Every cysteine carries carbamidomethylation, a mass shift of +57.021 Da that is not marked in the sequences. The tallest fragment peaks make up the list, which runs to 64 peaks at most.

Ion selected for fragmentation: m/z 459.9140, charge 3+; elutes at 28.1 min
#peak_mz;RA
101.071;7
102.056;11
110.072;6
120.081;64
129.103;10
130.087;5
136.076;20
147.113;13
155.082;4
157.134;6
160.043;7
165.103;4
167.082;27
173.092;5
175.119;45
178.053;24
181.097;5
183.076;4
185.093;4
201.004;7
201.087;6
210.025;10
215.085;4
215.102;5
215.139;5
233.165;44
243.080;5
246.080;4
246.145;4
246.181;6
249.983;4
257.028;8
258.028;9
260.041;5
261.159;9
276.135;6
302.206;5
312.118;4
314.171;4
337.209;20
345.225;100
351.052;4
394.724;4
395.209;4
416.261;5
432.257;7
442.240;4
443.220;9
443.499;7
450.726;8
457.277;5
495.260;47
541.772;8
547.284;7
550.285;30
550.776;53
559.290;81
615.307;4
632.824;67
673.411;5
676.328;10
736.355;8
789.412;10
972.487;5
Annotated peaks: y1 = 175.119; y5 = 673.411; y5++ = 337.209; y6++ = 394.724; y8++ = 495.260; y9++ = 559.290; y10++ = 632.824; b2 = 261.159; y8-NH3 = 972.487; y9-H2O++ = 550.285; y9-NH3++ = 550.776; a2 = 233.165; int. TL = 215.139; int. FQ = 276.135; immonium Q = 101.071; immonium F = 120.081
First choice: LFQSNDQTLRR, firm
Mods: none
Calculated monoisotopic mass: 1376.7161 Da
Explained intensity: 53%
Protein match: Coatomer subunit gamma-2 (COPG2, Q9UBF2)
Order not fixed by the main ion series: S4-N5, Q7-R10
Likely interfering peptide: EMEAELEDERK (3+, m/z 460.21): y1 = 147.113; y3 = 432.257; y4 = 547.284; y5 = 676.328; y6 = 789.412

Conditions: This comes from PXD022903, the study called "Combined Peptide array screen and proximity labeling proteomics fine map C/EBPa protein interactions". Origin (species): Homo sapiens. Conditions of this sample: strain: NB4; material: cells; genotype: BirA* ligase only (control); extract: neutravidin pulldown of biotinylated proteins; method: BioID, label-free DDA, Q Exactive HF-X. Proteolysis was carried out with trypsin. Fragmentation was done with HCD.